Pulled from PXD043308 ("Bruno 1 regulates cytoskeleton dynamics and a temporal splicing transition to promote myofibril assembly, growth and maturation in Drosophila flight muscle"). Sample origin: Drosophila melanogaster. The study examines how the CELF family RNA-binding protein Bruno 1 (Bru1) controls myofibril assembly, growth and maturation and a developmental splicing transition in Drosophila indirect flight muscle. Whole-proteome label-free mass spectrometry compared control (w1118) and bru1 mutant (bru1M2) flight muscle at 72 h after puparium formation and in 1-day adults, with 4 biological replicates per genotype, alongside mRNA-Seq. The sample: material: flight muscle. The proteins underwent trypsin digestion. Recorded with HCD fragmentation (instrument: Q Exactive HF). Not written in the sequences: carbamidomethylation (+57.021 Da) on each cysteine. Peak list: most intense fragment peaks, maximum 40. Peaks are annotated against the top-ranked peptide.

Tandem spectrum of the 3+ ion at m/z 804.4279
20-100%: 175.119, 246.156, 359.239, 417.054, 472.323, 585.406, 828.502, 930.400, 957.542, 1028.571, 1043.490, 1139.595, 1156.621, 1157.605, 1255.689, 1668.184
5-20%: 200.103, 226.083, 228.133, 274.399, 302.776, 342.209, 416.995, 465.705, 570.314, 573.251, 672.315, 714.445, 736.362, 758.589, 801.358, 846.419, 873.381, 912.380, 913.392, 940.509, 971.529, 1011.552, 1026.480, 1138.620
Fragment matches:
175.119 → y1
200.103 → int(QA)
228.133 → b3
246.156 → y2
342.209 → y3-NH3
359.239 → y3
472.323 → y4
570.314 → y10-NH3++
573.251 → b6
585.406 → y5
672.315 → b7
714.445 → y6
801.358 → b8
828.502 → y7
912.380 → b9-H2O
930.400 → b9
940.509 → y8-NH3
957.542 → y8
1011.552 → y9-NH3
1028.571 → y9
1043.490 → b10
1138.620 → y10-H2O
1139.595 → y10-NH3
1156.621 → y10
1255.689 → y11
Peptide matches: {"AVGCGQVEELIVQAENELILAR": "99%"}
Molecular formula: C103H175N29O35S | Calculated monoisotopic mass: 2410.2526 Da | Precursor mass error: +3.8 ppm | Intensity explained: 79% | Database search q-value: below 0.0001 | From protein: NADH dehydrogenase (Ubiquinone) 13 kDa B subunit (ND-13B, Q9VTB4) | Taxon: Drosophila melanogaster